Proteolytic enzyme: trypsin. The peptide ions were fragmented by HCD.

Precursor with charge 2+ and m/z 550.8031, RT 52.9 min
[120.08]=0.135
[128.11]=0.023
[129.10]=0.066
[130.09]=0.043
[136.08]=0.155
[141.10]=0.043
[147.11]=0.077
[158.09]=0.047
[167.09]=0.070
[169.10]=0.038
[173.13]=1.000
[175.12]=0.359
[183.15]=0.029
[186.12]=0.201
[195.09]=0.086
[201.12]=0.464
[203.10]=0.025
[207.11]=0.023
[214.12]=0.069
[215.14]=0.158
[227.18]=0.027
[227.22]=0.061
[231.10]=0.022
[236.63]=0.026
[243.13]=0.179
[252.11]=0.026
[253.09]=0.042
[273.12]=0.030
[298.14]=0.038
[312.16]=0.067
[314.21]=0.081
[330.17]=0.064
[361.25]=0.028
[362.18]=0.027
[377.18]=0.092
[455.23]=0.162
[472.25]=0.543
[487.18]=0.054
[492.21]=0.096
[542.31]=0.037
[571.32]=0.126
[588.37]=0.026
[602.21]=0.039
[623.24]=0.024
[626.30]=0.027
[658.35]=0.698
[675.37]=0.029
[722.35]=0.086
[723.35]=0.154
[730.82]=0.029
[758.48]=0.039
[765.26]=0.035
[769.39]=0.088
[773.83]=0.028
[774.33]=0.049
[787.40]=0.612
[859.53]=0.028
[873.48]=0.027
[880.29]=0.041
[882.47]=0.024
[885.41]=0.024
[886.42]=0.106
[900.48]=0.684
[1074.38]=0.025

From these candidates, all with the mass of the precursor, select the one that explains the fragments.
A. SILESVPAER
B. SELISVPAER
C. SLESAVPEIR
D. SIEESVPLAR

Best fit: A
Matches among the b and y ions: 8 for A, 5 for B, 4 for C and 4 for D.

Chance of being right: 99%
What each peak is: 173.13 -> a2, 658.35 -> y6, 900.48 -> y8, 787.40 -> y7, 472.25 -> y4, 201.12 -> b2, 175.12 -> y1, 243.13 -> int. LE, 455.23 -> y4-NH3, 215.14 -> int. LE-CO, 571.32 -> y5, 769.39 -> y7-H2O, 314.21 -> b3, 312.16 -> int. LES-H2O, 330.17 -> int. LES, 158.09 -> y1-NH3, 141.10 -> int. PA-CO, 298.14 -> int. PAE, 169.10 -> int. PA, 227.18 -> int. IL, 882.47 -> y8-H2O
Likely co-fragmented peptide: QNTGLNITIK (2+, m/z 551.32): 147.11 -> y1, 361.25 -> y3, 588.37 -> y5, 758.48 -> y7, 859.53 -> y8